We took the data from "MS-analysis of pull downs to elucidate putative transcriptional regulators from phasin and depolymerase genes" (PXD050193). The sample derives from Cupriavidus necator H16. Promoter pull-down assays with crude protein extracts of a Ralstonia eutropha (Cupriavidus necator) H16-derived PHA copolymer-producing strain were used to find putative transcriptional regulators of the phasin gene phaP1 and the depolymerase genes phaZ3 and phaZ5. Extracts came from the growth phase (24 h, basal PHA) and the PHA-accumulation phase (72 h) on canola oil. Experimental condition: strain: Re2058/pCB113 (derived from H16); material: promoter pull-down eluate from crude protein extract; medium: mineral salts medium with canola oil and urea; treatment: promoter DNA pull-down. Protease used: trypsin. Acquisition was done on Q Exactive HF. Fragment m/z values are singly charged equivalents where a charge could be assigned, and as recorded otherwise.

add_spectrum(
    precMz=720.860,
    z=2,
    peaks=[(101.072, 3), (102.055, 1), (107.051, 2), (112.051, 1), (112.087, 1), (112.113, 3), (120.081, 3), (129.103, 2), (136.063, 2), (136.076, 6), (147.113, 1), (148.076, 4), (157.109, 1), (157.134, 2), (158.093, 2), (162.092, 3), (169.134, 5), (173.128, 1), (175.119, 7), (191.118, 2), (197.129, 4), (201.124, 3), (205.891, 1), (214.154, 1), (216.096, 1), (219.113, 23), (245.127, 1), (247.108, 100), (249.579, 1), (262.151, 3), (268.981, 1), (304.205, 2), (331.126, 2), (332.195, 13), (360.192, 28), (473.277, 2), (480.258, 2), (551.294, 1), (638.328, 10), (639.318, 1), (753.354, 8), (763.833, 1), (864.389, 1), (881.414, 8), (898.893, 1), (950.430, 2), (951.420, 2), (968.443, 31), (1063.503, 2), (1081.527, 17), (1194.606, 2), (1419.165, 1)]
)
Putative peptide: [Delta:H(2)C(2)]-YGILSQDSAFASR
Estimated confidence: 0.85
PTMs: an acetaldehyde adduct on the N-terminus
Calculated monoisotopic mass: 1439.7045 Da
Share of listed intensity explained: 87%
Backbone bonds with an ion: 10 of 12
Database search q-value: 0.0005
Source protein: Porin (H16_A3402, Q0K6A1)
Location: 159-171
Protein's organism: Cupriavidus necator
Order not shown by the fragments: Y1-G2, F10-A11
Ion assignments:
ion	m/z
y1	175.119
y2	262.151
y4	480.258
y5	551.294
y6	638.328
y7	753.354
y8	881.414
y9	968.443
y10	1081.527
y11	1194.606
b2	247.108
b3	360.192
b4	473.277
y1-H2O	157.109
y1-NH3	158.093
y2-NH3	245.127
y8-NH3	864.389
y9-H2O	950.430
y9-NH3	951.420
a1	162.092
a2	219.113
a3	332.195
int. LS-CO	173.128
int. LS	201.124
int. SQ	216.096
int. SQD	331.126
imm Q	101.072
imm R-NH3	112.087
imm F	120.081
imm Y	136.076